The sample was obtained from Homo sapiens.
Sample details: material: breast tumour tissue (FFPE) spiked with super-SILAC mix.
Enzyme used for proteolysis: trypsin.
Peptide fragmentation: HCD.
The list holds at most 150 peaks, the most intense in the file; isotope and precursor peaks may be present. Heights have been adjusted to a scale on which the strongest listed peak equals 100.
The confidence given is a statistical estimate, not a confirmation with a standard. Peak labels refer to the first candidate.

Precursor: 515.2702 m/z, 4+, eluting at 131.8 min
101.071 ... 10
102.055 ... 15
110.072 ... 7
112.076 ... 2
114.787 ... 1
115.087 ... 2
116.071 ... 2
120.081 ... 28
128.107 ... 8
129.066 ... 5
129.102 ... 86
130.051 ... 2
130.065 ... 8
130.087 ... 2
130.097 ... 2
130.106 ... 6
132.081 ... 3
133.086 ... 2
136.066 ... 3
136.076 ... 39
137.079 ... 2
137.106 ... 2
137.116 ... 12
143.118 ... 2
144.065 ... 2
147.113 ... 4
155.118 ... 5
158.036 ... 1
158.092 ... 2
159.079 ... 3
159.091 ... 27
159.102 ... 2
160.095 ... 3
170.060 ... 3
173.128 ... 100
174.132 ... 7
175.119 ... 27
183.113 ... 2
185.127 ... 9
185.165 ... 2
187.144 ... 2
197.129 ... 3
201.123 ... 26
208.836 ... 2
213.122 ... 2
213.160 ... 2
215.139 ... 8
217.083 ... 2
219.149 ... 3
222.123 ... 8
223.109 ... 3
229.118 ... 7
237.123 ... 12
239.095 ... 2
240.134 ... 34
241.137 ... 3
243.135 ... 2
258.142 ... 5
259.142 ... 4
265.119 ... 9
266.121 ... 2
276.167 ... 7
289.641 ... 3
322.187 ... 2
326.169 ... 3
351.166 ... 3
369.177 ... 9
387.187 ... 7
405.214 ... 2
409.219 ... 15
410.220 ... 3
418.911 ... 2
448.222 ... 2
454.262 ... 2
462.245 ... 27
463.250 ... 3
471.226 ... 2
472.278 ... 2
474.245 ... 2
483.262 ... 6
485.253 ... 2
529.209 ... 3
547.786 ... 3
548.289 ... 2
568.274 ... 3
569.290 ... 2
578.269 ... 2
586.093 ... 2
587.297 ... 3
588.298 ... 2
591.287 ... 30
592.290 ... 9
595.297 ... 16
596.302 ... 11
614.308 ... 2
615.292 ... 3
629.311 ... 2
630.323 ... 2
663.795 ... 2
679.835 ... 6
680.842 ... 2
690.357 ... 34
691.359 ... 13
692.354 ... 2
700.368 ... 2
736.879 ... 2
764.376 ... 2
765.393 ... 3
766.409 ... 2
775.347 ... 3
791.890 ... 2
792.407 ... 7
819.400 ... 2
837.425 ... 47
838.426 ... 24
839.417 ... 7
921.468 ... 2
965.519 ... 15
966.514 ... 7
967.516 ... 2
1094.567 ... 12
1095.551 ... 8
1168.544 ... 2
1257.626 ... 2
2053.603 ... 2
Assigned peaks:
- 102.06: immonium E
- 120.08: immonium F
- 136.08: immonium Y
- 137.08: immonium Y M+1
- 158.09: y1-NH3
- 159.09: immonium W
- 160.10: immonium W M+1
- 173.13: a2
- 174.13: a2 M+1
- 175.12: y1
- 183.11: b2-H2O
- 187.14: LT-CO internal
- 197.13: LT-H2O internal
- 201.12: b2
- 215.14: LT internal
- 229.12: VE internal
- 237.12: TY-CO internal
- 240.13: EK-H2O internal
- 241.14: EK-H2O internal M+1
- 243.14: EL internal
- 258.14: EK internal
- 259.14: y2-NH3
- 265.12: TY internal
- 266.12: TY internal M+1
- 276.17: y2
- 369.18: EKE-H2O internal
- 387.19: EKE internal
- 405.21: EKF internal
- 462.25: y3
- 463.25: y3 M+1
- 472.28: KELT internal
- 483.26: y7 2+
- 547.79: y8 2+
- 548.29: y8 2+ M+1
- 568.27: YEKF internal
- 569.29: b5-H2O
- 587.30: b5
- 588.30: b5 M+1
- 591.29: y4
- 592.29: y4 M+1
- 629.31: y9 2+
- 679.84: y10 2+
- 690.36: y5
- 691.36: y5 M+1
- 791.89: y12-H2O 2+
- 837.43: y6
- 838.43: y6 M+1
- 965.52: y7
- 966.51: y7 M+1
- 967.52: y7 M+2
- 1094.57: y8
- 1257.63: y9
Top candidate: TVEKELTYEKFVEWTR [almost certain]
Mods: none; Molecular formula: C95H144N22O29; Precursor error: +2.3 ppm; Cleavages seen: 12 of 15; Source protein: Serpin B6 (SERPINB6, P35237); Precursor neutral mass: 2057.052 Da; Order not shown by the fragments: T1-V2, E3-E5